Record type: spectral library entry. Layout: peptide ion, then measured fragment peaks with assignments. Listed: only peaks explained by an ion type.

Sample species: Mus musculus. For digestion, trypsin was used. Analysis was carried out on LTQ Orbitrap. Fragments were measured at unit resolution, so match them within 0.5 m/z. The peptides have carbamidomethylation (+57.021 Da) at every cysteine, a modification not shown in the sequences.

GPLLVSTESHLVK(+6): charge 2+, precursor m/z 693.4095
mass=353.2;height=16 [a4]
mass=381.2;height=14 [b4]
mass=452.3;height=17 [a5]
mass=480.3;height=23 [b5]
mass=589.4;height=13 [y5]
mass=607.4;height=15 [y11-18^2]
mass=684.1;height=98 [precursor-18^2]
mass=819.4;height=19 [y7]
mass=906.3;height=100 [y8]
mass=907.5;height=22 [y8+i]
mass=1005.4;height=73 [y9]
mass=1006.5;height=18 [y9+i]
mass=1134.6;height=11 [b11]
mass=1233.6;height=29 [b12]
mass=1234.7;height=17 [b12+i]
Probability: 98%